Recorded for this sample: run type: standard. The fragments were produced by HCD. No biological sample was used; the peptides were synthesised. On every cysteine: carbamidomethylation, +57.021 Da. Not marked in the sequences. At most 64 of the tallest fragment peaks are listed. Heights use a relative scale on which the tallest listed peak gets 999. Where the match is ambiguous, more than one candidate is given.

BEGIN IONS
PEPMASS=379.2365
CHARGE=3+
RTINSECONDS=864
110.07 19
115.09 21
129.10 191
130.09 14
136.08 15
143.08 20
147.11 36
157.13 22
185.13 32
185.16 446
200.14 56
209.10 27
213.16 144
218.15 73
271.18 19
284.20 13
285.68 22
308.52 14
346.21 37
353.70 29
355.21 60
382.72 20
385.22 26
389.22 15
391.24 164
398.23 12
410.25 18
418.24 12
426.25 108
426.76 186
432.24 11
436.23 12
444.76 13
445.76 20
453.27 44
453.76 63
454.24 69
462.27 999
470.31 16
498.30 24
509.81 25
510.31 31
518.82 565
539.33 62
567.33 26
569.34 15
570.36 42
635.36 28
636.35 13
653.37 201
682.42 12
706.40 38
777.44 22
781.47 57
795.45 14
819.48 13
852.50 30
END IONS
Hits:
#1 VLAAKNIAHAK: 99%
Cleavages seen: 10 of 10 | Residues the ladder does not order: none
Fragment assignments: 147.11 [y1] | 218.15 [y2] | 355.21 [y3] | 426.25 [y4] | 539.33 [y5] | 653.37 [y6] | 781.47 [y7] | 391.24 [y7++] | 852.50 [y8] | 426.76 [y8++] | 462.27 [y9++] | 308.52 [y9+++] | 518.82 [y10++] | 346.21 [y10+++] | 213.16 [b2] | 284.20 [b3] | 129.10 [y1-H2O] | 130.09 [y1-NH3] | 200.14 [y2-H2O] | 636.35 [y6-NH3] | 382.72 [y7-NH3++] | 418.24 [y8-NH3++] | 453.76 [y9-NH3++] | 510.31 [y10-NH3++] | 185.16 [a2] | 115.09 [int(AA-CO)] | 143.08 [int(AA)] | 157.13 [int(LA-CO)] | 185.13 [int(LA)] | 209.10 [int(AH)] | 271.18 [int(AAK)] | 385.22 [int(AAKN)] | 436.23 [int(NIAH)] | 110.07 [imm. H]